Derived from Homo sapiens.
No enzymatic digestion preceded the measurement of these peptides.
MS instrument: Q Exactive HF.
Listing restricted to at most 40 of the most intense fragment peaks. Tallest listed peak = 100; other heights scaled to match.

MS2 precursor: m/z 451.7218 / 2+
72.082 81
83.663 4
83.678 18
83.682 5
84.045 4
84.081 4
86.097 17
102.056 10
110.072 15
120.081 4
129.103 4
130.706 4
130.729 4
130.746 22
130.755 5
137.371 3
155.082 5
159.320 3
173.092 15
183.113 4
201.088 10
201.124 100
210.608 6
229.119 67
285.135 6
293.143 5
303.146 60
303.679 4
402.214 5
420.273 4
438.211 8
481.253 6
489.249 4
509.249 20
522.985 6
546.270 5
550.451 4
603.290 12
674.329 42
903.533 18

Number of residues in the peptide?
9 amino acid residues.

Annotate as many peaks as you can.
303.146 [y2] | 402.214 [y3] | 489.249 [y4] | 546.270 [y5] | 603.290 [y6] | 674.329 [y7] | 229.119 [b2] | 285.135 [y2-H2O] | 293.143 [y6-H2O++] | 201.124 [a2] | 173.092 [internal-EA-CO] | 201.088 [internal-EA] | 72.082 [immonium V] | 84.045 [immonium E-H2O] | 102.056 [immonium E] | 110.072 [immonium H] | 120.081 [immonium F]

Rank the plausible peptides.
{"VEAGGSVHF": "99%"}